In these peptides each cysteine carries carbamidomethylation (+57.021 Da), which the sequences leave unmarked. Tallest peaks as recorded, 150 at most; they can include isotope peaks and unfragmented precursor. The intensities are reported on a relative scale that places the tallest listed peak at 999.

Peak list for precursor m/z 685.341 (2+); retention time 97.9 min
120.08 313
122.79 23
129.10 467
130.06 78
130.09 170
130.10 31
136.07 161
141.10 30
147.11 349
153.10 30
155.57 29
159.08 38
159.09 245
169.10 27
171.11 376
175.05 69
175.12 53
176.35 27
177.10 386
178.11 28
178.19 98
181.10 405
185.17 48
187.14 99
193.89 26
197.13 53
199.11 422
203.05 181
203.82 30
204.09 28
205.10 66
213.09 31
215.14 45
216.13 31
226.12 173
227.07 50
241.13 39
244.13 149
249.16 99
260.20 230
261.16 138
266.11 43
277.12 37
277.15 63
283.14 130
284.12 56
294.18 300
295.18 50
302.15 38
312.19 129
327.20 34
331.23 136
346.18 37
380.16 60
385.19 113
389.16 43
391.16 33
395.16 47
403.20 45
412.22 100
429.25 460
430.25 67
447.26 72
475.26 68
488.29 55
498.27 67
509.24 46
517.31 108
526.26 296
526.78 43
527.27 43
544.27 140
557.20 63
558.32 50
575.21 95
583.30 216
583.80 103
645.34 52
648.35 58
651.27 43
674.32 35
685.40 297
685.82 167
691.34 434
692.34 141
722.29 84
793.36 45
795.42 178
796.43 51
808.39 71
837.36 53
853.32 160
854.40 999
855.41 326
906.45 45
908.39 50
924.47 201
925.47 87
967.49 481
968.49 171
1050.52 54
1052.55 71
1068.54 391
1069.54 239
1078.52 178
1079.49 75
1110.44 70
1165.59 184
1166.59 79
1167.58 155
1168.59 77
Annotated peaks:
  147.11 y1 +K
  261.16 y2 +N
  429.25 y4 +PA
  544.27 y5 +S(fo)
  691.34 y6 +F
  346.18 y6 2+
  854.40 y7 +Y
  967.49 y8 +I
  1068.54 y9 +T
  1165.59 y10 +P
  583.30 y10 2+
  205.10 b2 +GF
  302.15 b3 +P
  403.20 b4 +T
  129.10 y1-H2O
  130.09 y1-NH3
  244.13 y2-NH3
  412.22 y4-NH3
  526.26 y5-H2O
  1050.52 y9-H2O
  385.19 b4-H2O
  498.27 b5-H2O
  177.10 a2
  141.10 int(PA-CO)
  169.10 int(PA)
  171.11 int(PT-CO)
  181.10 int(PT-H2O)
  187.14 int(TI-CO)
  197.13 int(TI-H2O)
  199.11 int(PT)
  213.09 int(S(fo)P)
  215.14 int(TI)
  249.16 int(IY-CO)
  277.15 int(IY)
  283.14 int(PAN)
  294.18 int(PTI-H2O)
  312.19 int(PTI)
  475.26 int(PTIY)
  120.08 immonium F
  136.07 immonium Y
  130.10 y1-H2O M+1
  178.11 a2 M+1
  295.18 int(PTI-H2O) M+1
  430.25 y4 M+1
  527.27 y5-H2O M+1
  583.80 y10 2+ M+1
  692.34 y6 M+1
  855.41 y7 M+1
  968.49 y8 M+1
  1069.54 y9 M+1
  1166.59 y10 M+1
Putative peptide: GFPTIYFS(fo)PANK
Confidence: probable
PTMs: formylation on S8
Molecular formula: C66H92N14O18
Calculated mass: 1368.6714 Da
Intensity explained: 67%
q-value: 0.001
From protein: Protein disulfide-isomerase A3 (PDIA3, P30101)
Position in protein: 449-460
Order taken from the database: G1-F2, P9-A10

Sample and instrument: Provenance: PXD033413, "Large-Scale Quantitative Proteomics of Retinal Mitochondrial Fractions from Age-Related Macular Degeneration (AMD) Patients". Organism of origin: Homo sapiens. The sample: material: retinal pigment epithelium, organelle-enriched fraction; clinical group: no AMD (Minnesota Grading System stage 1). Digestion: trypsin. For these measurements the instrument was Orbitrap Fusion Lumos.